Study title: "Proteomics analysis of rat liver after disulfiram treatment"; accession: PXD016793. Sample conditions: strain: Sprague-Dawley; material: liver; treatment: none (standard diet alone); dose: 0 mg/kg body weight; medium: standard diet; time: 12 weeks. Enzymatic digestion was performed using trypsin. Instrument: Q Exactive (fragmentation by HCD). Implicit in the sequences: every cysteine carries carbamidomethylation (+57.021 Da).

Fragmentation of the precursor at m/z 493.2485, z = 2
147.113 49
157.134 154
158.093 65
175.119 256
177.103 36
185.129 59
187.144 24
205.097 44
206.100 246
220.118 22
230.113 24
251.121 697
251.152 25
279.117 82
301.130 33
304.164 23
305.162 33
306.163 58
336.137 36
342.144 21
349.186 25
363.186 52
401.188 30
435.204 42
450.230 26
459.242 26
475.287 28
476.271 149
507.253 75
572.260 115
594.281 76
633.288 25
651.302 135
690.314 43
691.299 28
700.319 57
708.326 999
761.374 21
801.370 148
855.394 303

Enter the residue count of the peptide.
8 residues long.

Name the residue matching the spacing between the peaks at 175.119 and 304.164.
Observed difference: 129.045. Matching residue: glutamate (E). Residue mass: 129.043.

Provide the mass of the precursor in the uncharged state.
984.482 Da, where the mass equals 2 times (m/z − 1.00728).

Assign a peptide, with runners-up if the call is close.
ALTQHMER
Confidence: 99%
Not ruled out: none in contention

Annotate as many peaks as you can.
y(1) at 175.119, y(2) at 304.164, y(3) at 435.204, y(4) at 572.260, y(5) at 700.319, y(6) at 801.370, y(6)++ at 401.188, b(2) at 185.129, y(1)-NH3 at 158.093, a(2) at 157.134

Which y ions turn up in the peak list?
y1, y2, y3, y4, y5 and y6.